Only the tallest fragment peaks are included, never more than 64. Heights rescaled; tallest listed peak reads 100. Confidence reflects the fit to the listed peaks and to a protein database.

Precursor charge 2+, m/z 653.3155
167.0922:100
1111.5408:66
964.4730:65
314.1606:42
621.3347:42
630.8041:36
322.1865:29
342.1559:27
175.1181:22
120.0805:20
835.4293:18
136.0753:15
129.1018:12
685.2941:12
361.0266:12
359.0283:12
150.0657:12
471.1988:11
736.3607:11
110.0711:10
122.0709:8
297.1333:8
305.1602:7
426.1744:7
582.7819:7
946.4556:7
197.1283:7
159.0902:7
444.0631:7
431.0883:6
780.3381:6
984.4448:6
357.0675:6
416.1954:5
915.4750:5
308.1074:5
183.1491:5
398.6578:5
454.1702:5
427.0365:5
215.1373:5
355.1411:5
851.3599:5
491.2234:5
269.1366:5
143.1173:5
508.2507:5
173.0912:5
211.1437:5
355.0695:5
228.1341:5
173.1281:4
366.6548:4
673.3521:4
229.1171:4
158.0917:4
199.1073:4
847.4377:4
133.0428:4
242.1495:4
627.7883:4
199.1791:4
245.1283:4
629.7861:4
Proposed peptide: (+57.02)-HFEVDLGEFR (50%); H(+57.02)FEVDLGEFR (40%)
Protein: Delta(24)-sterol reductase (DIM, Q39085) | Protein positions: 107-116 | Species: Arabidopsis thaliana | Precursor neutral mass: 1304.616 Da
Identified fragments, assuming the first: 110.0711 imm(H); 120.0805 imm(F); 158.0917 y1-17; 167.0922 a1; 175.1181 y1; 229.1171 int. EV; 305.1602 y2-17; 314.1606 a2; 322.1865 y2; 342.1559 b2; 471.1988 b3; 491.2234 y4-17; 508.2507 y4; 621.3347 y5; 685.2941 b5; 736.3607 y6; 835.4293 y7; 946.4556 y8-18; 964.4730 y8; 984.4448 b8; 1111.5408 y9

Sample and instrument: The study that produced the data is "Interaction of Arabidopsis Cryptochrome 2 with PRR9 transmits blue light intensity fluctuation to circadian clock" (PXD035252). Taxon: Arabidopsis thaliana. Experimental condition: genotype: PRR9:PRR9-GFP transgenic; material: seedlings; treatment: blue light 40 µmol m-2 s-1; time: 5 h blue light from ZT0 (ZT5); medium: MS medium with 3% sucrose; extract: GFP-Trap immunoprecipitation of PRR9-GFP, on-bead trypsin digest. Proteolysis was carried out with trypsin. Fragmentation by HCD; spectra measured on Orbitrap Fusion Lumos.